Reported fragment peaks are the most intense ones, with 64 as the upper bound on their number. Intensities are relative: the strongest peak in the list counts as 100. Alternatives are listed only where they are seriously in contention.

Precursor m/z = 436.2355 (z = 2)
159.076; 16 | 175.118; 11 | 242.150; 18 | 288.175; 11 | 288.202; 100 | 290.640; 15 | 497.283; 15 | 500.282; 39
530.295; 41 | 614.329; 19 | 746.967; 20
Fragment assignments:
- 175.118: y1+ +R
- 288.202: y2+ +I
- 500.282: y4+ +PD
- 614.329: y5+ +N
- 159.076: b2+ +TG
Interpretation: TGVNPDIR - 0.99
Mods: none
Chemical formula: C36H62N12O13
Precursor error: +0.6 ppm

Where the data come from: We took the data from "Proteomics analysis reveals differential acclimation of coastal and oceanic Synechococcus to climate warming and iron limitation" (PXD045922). Experimental condition: organism: Synechococcus sp; material: cells; medium: Aquil synthetic seawater. The digestion used trypsin. These spectra were measured on Q Exactive.